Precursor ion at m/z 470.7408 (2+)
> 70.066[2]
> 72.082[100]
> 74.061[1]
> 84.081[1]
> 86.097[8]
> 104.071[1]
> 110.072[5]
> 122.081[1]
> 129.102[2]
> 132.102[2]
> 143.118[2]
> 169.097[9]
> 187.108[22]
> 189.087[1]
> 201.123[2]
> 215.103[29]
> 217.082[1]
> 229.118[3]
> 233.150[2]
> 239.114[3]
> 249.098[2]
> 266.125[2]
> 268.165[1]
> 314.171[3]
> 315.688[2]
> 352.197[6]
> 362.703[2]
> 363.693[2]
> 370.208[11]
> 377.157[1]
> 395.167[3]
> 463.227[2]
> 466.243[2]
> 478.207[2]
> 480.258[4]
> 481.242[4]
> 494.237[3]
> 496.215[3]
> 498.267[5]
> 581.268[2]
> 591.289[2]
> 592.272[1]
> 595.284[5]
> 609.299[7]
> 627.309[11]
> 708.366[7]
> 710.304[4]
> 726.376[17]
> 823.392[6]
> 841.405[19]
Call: VDVEQHTL (prob. 99%)
Modifications: none
Monoisotopic mass: 939.4662 Da
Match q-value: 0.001
Precursor neutral mass: 939.467 Da
Explained peaks:
- immonium V, 72.082
- immonium T, 74.061
- immonium L/I, 86.097
- immonium H, 110.072
- y1, 132.102
- a2, 187.108
- internal-VE-CO, 201.123
- b2, 215.103
- internal-VE, 229.118
- y2, 233.150
- internal-HT, 239.114
- internal-QH, 266.125
- b3, 314.171
- y3-H2O, 352.197
- y6++, 363.693
- y3, 370.208
- internal-EQH-H2O, 377.157
- internal-EQH, 395.167
- y4-H2O, 480.258
- y4-NH3, 481.242
- internal-VEQH, 494.237
- internal-EQHT, 496.215
- y4, 498.267
- y5-H2O, 609.299
- y5, 627.309
- y6-H2O, 708.366
- y6, 726.376
- y7-H2O, 823.392
- y7, 841.405

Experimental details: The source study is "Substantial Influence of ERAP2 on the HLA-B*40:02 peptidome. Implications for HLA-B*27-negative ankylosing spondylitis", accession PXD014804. The sample was prepared from Homo sapiens. Recorded for this sample: strain: HMy2.C1R transfected with HLA-B*40:02; material: B lymphoblastoid cells; extract: HLA class I-bound peptides (W6/32 immunoaffinity, acid elution). Enzyme field: none; sample not digested. These are HCD spectra acquired on Q Exactive.